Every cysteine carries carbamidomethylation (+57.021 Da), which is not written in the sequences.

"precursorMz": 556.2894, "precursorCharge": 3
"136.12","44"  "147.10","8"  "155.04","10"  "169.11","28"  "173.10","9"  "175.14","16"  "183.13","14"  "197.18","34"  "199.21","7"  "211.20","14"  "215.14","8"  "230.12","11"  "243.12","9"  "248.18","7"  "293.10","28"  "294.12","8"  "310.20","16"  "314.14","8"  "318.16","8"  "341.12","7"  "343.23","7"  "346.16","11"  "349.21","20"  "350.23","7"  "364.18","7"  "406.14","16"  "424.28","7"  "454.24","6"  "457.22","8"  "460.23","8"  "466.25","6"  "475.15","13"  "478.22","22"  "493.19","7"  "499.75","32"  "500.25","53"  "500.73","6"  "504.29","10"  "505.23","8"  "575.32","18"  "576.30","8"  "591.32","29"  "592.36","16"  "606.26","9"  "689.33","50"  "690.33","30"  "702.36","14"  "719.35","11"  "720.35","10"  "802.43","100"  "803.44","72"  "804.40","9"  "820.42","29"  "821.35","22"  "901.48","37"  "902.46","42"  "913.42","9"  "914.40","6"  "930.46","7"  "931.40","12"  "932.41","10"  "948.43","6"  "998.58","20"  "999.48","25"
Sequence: EAYELLQTQLETTK
Conf.: high
Alternative assignments: none close
Modified residues: none; Formula: C73H119N17O27; Precursor mass error: +0.1 ppm; Intensity explained: 23%; Bond coverage: 9 of 13; Protein: Protein GrpE (grpE, Q114R5); Position in protein: 71-84; Precursor neutral mass: 1665.846 Da; Residues whose order the peaks leave open: E1-Y3, L6-Q7, T8-Q9
Assigned peaks:
147.10 y(1)+
248.18 y(2)+
349.21 y(3)+
175.14 y(3)++
478.22 y(4)+
591.32 y(5)+
820.42 y(7)+
364.18 b(3)+
493.19 b(4)+
606.26 b(5)+
424.28 b(7)++
230.12 y(2)-H2O+
460.23 y(4)-H2O+
183.13 b(2)-H2O+
346.16 b(3)-H2O+
173.10 a(2)+
719.35 y(6)+ or b(6)+
136.12 immonium Y

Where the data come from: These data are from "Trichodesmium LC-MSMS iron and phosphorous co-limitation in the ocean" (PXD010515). The sample originates from Trichodesmium erythraeum IMS101. Proteins were proteolysed with trypsin. Acquisition instrument: Orbitrap Fusion. Fragment m/z values are accurate only to about 0.5.